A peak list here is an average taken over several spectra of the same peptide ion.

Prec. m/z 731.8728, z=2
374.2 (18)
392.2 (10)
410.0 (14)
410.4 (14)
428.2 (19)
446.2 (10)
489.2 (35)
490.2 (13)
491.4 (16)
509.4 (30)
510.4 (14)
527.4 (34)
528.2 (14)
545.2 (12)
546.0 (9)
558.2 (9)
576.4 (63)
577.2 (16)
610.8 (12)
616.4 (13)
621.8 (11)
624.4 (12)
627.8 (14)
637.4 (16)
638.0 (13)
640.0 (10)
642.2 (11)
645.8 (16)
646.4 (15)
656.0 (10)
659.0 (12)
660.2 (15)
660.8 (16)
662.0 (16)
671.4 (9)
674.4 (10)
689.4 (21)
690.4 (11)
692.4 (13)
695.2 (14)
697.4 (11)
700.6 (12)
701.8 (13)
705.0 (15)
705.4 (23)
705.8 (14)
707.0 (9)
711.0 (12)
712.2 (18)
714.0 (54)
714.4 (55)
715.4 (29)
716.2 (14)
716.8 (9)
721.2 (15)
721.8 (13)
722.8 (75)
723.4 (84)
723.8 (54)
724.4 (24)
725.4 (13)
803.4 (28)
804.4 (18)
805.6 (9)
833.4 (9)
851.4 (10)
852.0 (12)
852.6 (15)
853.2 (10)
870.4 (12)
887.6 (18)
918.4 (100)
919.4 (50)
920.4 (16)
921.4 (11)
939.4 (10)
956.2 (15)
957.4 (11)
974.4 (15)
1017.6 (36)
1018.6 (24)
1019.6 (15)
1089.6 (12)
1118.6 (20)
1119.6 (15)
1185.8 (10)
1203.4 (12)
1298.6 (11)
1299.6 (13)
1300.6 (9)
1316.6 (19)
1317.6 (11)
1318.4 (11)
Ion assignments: 374.2 (y3 +NLK), 489.2 (y4 +D), 576.4 (y5 +S), 689.4 (y6 +L), 803.4 (y7 +N), 918.4 (y8 +D), 1017.6 (y9 +V), 509.4 (y9²⁺), 1118.6 (y10 +T), 645.8 (y12²⁺ +AT), 446.2 (b5), 545.2 (b6 +V), 974.4 (b10), 1089.6 (b11 +D), 1316.6 (b13 +NL), 671.4 (y6-H2O), 428.2 (b5-H2O), 870.4 (b9-NH3), 1298.6 (b13-H2O), 1299.6 (b13-NH3), 722.8 (p-H2O²⁺), 490.2 (y4 iso1), 690.4 (y6 iso1), 804.4 (y7 iso1), 919.4 (y8 iso1), 1018.6 (y9 iso1), 1119.6 (y10 iso1), 1300.6 (b13-NH3 iso1), 1317.6 (b13 iso1)
Best match: ATATTVDNLSDNLK
Certainty: secure
Theoretical neutral mass: 1461.7311 Da
Intensity explained: 40%
Bonds covered: 10 of 13

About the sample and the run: Derived from Danio rerio. The technique used to fragment the peptides was CID. The fragment scans are low resolution (about ±0.5 m/z).